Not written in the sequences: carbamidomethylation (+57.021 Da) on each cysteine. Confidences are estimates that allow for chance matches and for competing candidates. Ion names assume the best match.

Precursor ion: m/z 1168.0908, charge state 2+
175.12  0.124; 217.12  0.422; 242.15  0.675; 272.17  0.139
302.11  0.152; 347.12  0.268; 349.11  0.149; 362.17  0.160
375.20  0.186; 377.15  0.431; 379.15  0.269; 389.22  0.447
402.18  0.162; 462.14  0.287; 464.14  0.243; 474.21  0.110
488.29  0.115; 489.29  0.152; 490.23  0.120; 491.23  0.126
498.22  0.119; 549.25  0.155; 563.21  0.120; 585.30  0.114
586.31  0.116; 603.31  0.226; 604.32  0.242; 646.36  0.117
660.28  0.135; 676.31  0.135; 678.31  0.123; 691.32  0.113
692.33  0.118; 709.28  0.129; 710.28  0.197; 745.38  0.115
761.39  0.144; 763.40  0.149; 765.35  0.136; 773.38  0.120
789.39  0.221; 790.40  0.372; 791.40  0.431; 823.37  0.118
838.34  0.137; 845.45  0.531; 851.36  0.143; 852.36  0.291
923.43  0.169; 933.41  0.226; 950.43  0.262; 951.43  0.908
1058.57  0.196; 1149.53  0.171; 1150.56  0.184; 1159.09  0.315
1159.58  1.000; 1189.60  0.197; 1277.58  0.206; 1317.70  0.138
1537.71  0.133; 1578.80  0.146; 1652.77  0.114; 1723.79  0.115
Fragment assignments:
parent-NH3²⁺: 1159.58
y(7): 845.45
parent-H2O²⁺: 1159.09
y(10): 1189.60
y(9): 1058.57
y(13): 1578.80
y(2): 272.17
y(11): 1317.70
y(1): 175.12
b(5)-NH3: 498.22
y(10)-H2O²⁺: 586.31
Suggested sequence: QTGLDLEFNKMNVPESFLPR
Estimated probability: 0.90
Lower-ranked matches: -
Modified residues: none; Precursor error: -0.3 ppm; Intensity explained: 21%; Backbone bonds with an ion: 7 of 19; Precursor neutral mass: 2334.167 Da

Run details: Species of origin: Nematostella vectensis. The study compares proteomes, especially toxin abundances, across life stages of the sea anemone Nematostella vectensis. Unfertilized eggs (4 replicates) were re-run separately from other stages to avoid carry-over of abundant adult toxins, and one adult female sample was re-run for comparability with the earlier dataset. The protease here was trypsin. The instrument was Q Exactive, and the fragmentation method was HCD.